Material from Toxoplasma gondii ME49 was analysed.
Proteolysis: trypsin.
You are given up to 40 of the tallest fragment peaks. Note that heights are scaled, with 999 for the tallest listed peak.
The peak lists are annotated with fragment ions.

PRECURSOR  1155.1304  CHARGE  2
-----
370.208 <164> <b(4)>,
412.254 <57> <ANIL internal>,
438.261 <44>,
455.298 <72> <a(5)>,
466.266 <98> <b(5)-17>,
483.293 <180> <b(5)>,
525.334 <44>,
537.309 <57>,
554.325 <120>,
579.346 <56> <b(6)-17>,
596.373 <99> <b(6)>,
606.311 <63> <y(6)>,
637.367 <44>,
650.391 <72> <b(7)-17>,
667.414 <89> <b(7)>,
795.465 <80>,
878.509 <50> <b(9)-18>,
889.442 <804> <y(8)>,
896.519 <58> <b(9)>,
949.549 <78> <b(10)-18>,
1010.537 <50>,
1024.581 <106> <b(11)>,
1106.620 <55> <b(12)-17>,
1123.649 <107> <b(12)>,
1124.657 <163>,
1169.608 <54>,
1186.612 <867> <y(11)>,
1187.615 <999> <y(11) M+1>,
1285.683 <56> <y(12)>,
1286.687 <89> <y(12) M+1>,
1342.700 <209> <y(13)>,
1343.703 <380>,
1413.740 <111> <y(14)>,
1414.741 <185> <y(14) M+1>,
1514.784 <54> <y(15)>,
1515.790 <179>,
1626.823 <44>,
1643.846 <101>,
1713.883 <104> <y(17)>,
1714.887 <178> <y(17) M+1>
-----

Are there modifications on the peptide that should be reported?
No modifications to list.

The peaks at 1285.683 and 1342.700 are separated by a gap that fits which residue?
The distance between the peaks is 57.017, which fits the residue mass of glycine (G), 57.021.

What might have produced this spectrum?
IAANILAQTAGVPSIPWSGDSLK (99%)